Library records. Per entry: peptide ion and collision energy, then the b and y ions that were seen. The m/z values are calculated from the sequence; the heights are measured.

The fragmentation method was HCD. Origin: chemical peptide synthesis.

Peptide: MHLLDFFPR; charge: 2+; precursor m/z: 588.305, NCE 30
175.119 [3] y1
269.107 [100] b2
272.172 [6] y2
382.191 [42] b3
419.240 [4] y3
452.723 [1] b7^2
495.275 [4] b4
522.785 [46] y8^2
566.309 [33] y4
610.302 [5] b5
681.336 [24] y5
757.370 [2] b6
794.420 [57] y6
904.439 [1] b7
907.504 [96] y7
1044.562 [7] y8

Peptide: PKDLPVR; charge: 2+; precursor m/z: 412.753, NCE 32
175.119 [17] y1
226.155 [14] b2
274.187 [1] y2
341.182 [8] b3
364.227 [15] y6^2
371.240 [26] y3
454.266 [3] b4
484.324 [67] y4
599.351 [100] y5
727.446 [39] y6

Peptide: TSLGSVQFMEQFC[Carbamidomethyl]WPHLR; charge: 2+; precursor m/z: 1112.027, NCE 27
175.119 [17] y1
288.203 [12] y2
359.193 [5] b4
425.262 [8] y3
446.225 [5] b5
522.315 [100] y4
545.293 [7] b6
673.352 [7] b7
708.394 [28] y5
775.855 [5] y11^2
820.420 [10] b8
839.885 [7] y12^2
868.425 [30] y6
889.419 [9] y13^2
932.935 [5] y14^2
951.460 [6] b9
961.445 [13] y15^2
1015.493 [30] y7
1017.987 [17] y16^2
1143.552 [31] y8
1272.594 [40] y9
1355.630 [3] b12
1403.635 [46] y10
1550.703 [53] y11
1678.762 [44] y12
1777.830 [9] y13

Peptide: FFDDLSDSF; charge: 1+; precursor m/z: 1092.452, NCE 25
295.144 [25] b2
410.171 [26] b3
525.198 [100] b4
568.261 [14] y5
638.282 [55] b5
725.314 [36] b6
840.341 [33] b7
927.373 [45] b8

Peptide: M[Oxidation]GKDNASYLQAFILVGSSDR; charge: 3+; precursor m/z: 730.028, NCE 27
175.119 [10] y1
377.178 [9] y3
423.738 [9] y8^2
442.184 [9] b8^2
464.210 [25] y4
498.726 [16] b9^2
521.231 [100] y5
562.756 [32] b10^2
598.274 [83] b11^2
620.300 [83] y6
633.266 [14] b6
671.808 [49] b12^2
720.298 [11] b7
728.350 [19] b13^2
733.384 [92] y7
784.893 [9] b14^2
846.468 [51] y8
883.361 [27] b8
993.536 [40] y9
996.445 [15] b9
1064.573 [30] y10
1192.632 [14] y11

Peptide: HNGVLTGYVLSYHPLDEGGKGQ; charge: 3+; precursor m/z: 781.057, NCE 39
147.076 [52] y1
195.111 [11] y4^2
204.098 [5] y2
252.109 [100] b2
309.131 [35] b3
332.193 [20] y3
389.214 [7] y4
408.199 [44] b4
421.711 [6] b8^2
521.283 [26] b5
575.278 [10] y6
622.331 [9] b6
679.352 [55] b7
842.416 [59] b8
900.442 [39] y9
941.484 [33] b9
1037.501 [7] y10
1054.568 [9] b10
1141.600 [10] b11
1304.663 [6] b12

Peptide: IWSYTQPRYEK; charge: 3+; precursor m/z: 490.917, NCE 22
147.113 [1] y1
300.171 [14] b2
346.690 [1] y5^2
387.203 [1] b3
410.719 [1] y6^2
439.219 [1] y3
461.243 [3] y7^2
542.775 [5] y8^2
586.291 [100] y9^2
595.320 [1] y4
679.330 [35] y10^2
692.373 [3] y5
820.431 [1] y6
921.479 [1] y7
1084.542 [1] y8
1171.574 [1] y9

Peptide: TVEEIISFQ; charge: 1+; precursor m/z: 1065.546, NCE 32
147.076 [17] y1
201.123 [32] b2
294.145 [17] y2
330.166 [29] b3
381.177 [5] y3
459.209 [100] b4
494.261 [5] y4
572.293 [28] b5
607.345 [1] y5
685.377 [3] b6
736.388 [1] y6
772.409 [2] b7

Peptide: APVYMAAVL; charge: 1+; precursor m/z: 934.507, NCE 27
169.097 [3] b2
231.170 [1] y2
268.166 [10] b3
373.245 [1] y4
431.229 [21] b4
504.285 [2] y5
562.269 [54] b5
633.307 [86] b6
667.348 [4] y6
704.344 [100] b7
803.412 [63] b8